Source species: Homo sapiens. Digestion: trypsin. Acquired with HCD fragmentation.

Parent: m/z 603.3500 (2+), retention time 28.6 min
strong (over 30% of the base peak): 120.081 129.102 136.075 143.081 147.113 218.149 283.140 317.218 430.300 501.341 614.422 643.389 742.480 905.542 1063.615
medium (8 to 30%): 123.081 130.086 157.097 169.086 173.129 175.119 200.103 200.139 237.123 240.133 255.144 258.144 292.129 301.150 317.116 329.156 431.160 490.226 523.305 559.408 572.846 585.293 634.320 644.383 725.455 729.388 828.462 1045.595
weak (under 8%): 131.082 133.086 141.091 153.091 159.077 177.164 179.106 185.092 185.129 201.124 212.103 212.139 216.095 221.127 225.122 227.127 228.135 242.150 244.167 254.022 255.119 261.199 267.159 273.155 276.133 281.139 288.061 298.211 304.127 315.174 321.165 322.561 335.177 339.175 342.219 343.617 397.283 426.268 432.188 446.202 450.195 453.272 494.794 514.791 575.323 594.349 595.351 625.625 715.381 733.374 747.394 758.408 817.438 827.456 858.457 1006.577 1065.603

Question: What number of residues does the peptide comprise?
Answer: Its length is 11 residues.

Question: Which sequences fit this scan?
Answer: (+43.01)-VGTYQLAIVAK (confidence 0.99)

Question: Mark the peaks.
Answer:
| m/z | ion |
|---|---|
| 129.102 | y1-H2O |
| 130.086 | y1-NH3 |
| 131.082 | internal-GT-CO |
| 136.075 | imm(Y) |
| 143.081 | b1 |
| 147.113 | y1 |
| 159.077 | internal-GT |
| 185.129 | internal-LA |
| 200.103 | b2 |
| 200.139 | y2-H2O |
| 201.124 | y2-NH3 |
| 218.149 | y2 |
| 242.150 | internal-QL |
| 273.155 | a3 |
| 283.140 | b3-H2O |
| 292.129 | internal-YQ |
| 298.211 | internal-LAI |
| 301.150 | b3 |
| 317.218 | y3 |
| 397.283 | internal-LAIV |
| 426.268 | internal-QLAI |
| 430.300 | y4 |
| 446.202 | b4-H2O |
| 450.195 | internal-GTYQ |
| 453.272 | y8²⁺ |
| 494.794 | y9-H2O²⁺ |
| 501.341 | y5 |
| 523.305 | y10-H2O²⁺ |
| 594.349 | p-H2O²⁺ |
| 614.422 | y6 |
| 725.455 | y7-NH3 |
| 742.480 | y7 |
| 905.542 | y8 |
| 1045.595 | y10-H2O |
| 1063.615 | y10 |

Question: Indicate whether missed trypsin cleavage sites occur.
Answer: None were missed.

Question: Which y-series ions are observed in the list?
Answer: y1, y2, y3, y4, y5, y6, y7, y8 and y10.